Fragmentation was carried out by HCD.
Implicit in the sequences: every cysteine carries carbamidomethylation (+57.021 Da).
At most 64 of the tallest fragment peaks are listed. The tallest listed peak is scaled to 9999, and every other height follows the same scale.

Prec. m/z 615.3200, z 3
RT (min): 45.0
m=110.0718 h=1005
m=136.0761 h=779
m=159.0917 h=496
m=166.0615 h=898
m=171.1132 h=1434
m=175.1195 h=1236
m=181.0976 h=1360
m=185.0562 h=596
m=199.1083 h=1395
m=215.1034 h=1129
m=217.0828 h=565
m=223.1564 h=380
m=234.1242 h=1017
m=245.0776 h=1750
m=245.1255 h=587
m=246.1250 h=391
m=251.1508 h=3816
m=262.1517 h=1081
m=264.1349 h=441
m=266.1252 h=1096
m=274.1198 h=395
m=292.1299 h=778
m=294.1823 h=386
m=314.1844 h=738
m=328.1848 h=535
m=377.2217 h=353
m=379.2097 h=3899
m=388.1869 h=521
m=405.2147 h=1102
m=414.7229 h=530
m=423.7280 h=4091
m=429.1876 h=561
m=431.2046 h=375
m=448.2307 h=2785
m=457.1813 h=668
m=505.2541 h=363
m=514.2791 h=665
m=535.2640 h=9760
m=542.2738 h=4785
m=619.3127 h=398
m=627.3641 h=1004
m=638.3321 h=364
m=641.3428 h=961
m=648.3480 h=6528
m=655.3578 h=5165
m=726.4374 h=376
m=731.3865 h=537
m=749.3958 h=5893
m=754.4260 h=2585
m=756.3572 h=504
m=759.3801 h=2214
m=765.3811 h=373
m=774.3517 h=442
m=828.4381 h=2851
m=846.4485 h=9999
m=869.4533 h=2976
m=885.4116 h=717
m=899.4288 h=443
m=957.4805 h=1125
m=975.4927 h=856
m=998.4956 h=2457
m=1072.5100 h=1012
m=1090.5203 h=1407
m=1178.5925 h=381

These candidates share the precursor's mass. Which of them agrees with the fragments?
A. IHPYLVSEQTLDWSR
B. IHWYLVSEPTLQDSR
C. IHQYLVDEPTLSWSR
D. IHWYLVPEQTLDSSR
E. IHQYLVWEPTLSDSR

C, sequence IHQYLVDEPTLSWSR.

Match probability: 99%
Marked peaks: 110.0718 imm(H), 136.0761 imm(Y), 159.0917 imm(W), 171.1132 int(PT-CO), 175.1195 y1, 181.0976 int(PT-H2O), 199.1083 int(PT), 215.1034 int(VD), 217.0828 int(DE-CO), 223.1564 a2, 245.0776 int(DE), 245.1255 y2-NH3, 246.1250 int(SW-CO), 251.1508 b2, 262.1517 y2, 264.1349 int(QY-CO), 266.1252 int(HQ), 274.1198 int(SW), 292.1299 int(QY), 328.1848 b5++, 379.2097 b3, 405.2147 int(QYL), 414.7229 y7-H2O++, 423.7280 y7++, 429.1876 int(HQY), 431.2046 y3-NH3, 448.2307 y3, 514.2791 a4, 535.2640 y4, 542.2738 b4, 627.3641 a5, 638.3321 b5-NH3, 648.3480 y5, 655.3578 b5, 731.3865 y6-H2O, 749.3958 y6, 754.4260 b6, 828.4381 y7-H2O, 846.4485 y7, 869.4533 b7, 957.4805 y8-H2O, 975.4927 y8, 998.4956 b8, 1072.5100 y9-H2O, 1090.5203 y9, 1178.5925 b10-H2O